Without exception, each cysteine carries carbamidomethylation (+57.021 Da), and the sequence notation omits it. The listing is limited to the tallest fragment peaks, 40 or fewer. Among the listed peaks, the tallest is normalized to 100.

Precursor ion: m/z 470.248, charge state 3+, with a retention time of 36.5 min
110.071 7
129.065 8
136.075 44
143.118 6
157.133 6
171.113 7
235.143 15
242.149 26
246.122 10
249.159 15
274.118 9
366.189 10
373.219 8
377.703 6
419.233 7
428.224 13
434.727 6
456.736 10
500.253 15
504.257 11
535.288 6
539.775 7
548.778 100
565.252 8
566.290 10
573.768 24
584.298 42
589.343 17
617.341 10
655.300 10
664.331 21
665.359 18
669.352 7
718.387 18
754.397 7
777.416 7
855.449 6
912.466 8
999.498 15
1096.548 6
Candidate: AGLAPSGHEGIRPF 0.99
Modifications: none; Elemental formula: C63H97N19O18; Intensity explained: 54%; Cleavages seen: 9 of 13; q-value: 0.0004; Specificity: one end was not made by the enzyme
Assignments:
H immonium	110.07
b(2)	129.07
internal-GL-CO	143.12
internal-GL	171.11
b(3)	242.15
y(7)++	428.22
y(8)++	456.74
y(9)++	500.25
y(10)-H2O++	539.78
y(10)++	548.78
y(11)++	584.30
y(5)	589.34
y(13)++	669.35
y(6)	718.39
y(7)	855.45
y(8)	912.47
y(9)	999.50
y(10)	1096.55

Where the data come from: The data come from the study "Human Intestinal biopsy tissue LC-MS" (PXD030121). Source organism: Homo sapiens. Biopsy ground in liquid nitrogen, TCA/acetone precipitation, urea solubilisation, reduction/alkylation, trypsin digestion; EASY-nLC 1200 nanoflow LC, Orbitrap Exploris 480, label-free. The sample: material: colon biopsy tissue; clinical group: severe ulcerative colitis; treatment: none (no infliximab history). The proteins underwent trypsin digestion. Fragment spectra were generated by HCD and measured on Orbitrap Exploris 480.